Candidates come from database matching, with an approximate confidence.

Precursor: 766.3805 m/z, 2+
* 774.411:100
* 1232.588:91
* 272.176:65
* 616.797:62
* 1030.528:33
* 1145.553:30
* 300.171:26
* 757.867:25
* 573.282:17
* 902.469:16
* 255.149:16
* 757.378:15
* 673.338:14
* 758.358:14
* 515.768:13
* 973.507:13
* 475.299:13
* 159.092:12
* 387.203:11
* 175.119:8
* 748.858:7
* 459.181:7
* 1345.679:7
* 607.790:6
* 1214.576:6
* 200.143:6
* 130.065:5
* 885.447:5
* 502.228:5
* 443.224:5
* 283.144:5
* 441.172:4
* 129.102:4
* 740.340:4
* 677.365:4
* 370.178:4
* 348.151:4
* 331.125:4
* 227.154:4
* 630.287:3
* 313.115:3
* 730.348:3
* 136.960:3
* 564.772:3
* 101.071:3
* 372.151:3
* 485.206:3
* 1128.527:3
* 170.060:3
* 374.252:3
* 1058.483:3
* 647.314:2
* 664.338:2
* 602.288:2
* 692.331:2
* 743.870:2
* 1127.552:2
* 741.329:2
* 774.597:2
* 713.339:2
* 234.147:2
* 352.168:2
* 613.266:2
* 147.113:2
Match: WLSN[+0.9840]GAQPSDTAKR 99%
PTMs: deamidation on N4
Elemental formula: C65H102N20O23
Calculated mass: 1530.7427 Da
Error: +2.5 ppm
Cleavages seen: 11 of 13
From protein: Small ribosomal subunit protein bS16 (rpsP, F0RAW8)
Protein's organism: Cellulophaga lytica
Peak annotations:
y(7)	774.41
y(12)	1232.59
a(2)	272.18
y(12)++	616.80
y(10)	1030.53
y(11)	1145.55
b(2)	300.17
prec-NH3++	757.87
y(11)++	573.28
y(8)	902.47
prec-H2O++	757.38
y(13)++	673.34
y(10)++	515.77
y(9)	973.51
y(4)	475.30
Imm-W	159.09
b(3)	387.20
y(1)	175.12
y(13)	1345.68
y(12)-H2O++	607.79
y(12)-H2O	1214.58
y(8)-NH3	885.45
b(4)	502.23
y(8)-NH3++	443.22
b(7)-H2O	740.34
y(6)	677.37
internal SN[+0.9840]GA	331.13
b(6)	630.29
y(11)-NH3++	564.77
Imm-Q	101.07
internal N[+0.9840]GAQ	372.15
b(4)-NH3	485.21
y(11)-NH3	1128.53
y(3)	374.25
y(13)-H2O++	664.34
y(11)-H2O	1127.55
b(6)-NH3	613.27

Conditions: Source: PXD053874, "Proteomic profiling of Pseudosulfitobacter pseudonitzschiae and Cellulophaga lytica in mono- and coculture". Organisms in this study: Cellulophaga lytica and Pseudosulfitobacter pseudonitzschiae. Recorded for this sample: material: cells from agar colonies; medium: RMAR agar (1.2% agar). The digestion used trypsin. The instrument in this experiment was Orbitrap Exploris 480; ions were fragmented by HCD.